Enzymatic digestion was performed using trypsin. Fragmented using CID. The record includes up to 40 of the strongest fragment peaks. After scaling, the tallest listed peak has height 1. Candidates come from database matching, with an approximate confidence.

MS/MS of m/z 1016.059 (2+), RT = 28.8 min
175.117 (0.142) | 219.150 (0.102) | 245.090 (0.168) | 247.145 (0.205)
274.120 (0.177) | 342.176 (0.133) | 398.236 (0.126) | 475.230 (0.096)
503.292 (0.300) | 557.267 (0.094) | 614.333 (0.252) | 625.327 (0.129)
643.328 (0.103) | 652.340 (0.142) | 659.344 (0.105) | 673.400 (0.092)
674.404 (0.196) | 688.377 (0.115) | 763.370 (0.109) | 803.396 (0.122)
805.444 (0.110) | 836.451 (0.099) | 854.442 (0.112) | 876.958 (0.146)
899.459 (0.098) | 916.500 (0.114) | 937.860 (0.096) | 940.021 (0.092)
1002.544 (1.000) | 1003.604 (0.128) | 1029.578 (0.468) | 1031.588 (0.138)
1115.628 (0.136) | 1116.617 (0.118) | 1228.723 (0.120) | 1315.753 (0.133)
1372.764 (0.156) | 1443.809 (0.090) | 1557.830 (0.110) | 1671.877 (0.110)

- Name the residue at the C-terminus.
  Arginine (R)

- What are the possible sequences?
  * FVLNNAGSLIPTMAVSQLR, high, 99%

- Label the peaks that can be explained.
  175.12 [y1 +R], 503.29 [y4 +SQL], 673.40 [y6 +AV], 1002.54 [y9 +PTM], 1115.63 [y10 +I], 1228.72 [y11 +L], 1315.75 [y12 +S], 1372.76 [y13 +G], 1443.81 [y14 +A], 1557.83 [y15 +N], 1671.88 [y16 +N], 836.45 [y16^2], 247.15 [b2 +FV], 659.34 [b6], 803.40 [b8 +GS], 916.50 [b9 +L], 1029.58 [b10 +I], 899.46 [b9-NH3], 219.15 [a2], 342.18 [internal LNN]

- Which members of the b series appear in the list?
  b2, b6, b8, b9 and b10.

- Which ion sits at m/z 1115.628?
  mz=1115.628; ion=y10; description=the last 10 residues (IPTMAVSQLR), charge 1+